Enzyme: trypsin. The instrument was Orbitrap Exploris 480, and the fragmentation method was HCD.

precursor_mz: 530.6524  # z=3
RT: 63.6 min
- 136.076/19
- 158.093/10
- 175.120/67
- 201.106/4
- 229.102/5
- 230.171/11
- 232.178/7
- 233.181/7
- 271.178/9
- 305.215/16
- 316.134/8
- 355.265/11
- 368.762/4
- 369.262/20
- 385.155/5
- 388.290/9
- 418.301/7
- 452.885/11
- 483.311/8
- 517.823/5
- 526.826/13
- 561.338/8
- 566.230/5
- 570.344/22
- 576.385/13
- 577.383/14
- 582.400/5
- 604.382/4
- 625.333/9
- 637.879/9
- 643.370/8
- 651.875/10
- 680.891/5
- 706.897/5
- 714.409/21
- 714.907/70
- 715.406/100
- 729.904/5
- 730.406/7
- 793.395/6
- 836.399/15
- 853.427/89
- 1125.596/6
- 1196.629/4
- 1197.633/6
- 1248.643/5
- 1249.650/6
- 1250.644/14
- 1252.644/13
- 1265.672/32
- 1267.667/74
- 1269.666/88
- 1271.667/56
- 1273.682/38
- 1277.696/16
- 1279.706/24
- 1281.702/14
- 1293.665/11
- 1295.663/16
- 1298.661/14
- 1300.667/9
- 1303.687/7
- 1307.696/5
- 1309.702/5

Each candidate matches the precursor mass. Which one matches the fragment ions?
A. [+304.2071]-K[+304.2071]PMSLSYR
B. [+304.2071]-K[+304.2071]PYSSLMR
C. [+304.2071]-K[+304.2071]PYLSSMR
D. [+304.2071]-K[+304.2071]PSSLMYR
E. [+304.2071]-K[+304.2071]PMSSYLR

E
Counting the matched b and y ions gives 6 for A, 3 for B, 3 for C, 3 for D and 8 for E.

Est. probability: 0.99
Ion assignments:
imm(Y) 136.076
y1-NH3 158.093
y1 175.120
y2-NH3 271.178
cleaved tag 305.215
internal PMS 316.134
b1^2 369.262
b3^2 483.311
b4-H2O^2 517.823
b4^2 526.826
b5-H2O^2 561.338
internal PMSSY 566.230
b5^2 570.344
y5 625.333
b6^2 651.875
y7-NH3 836.399
y7 853.427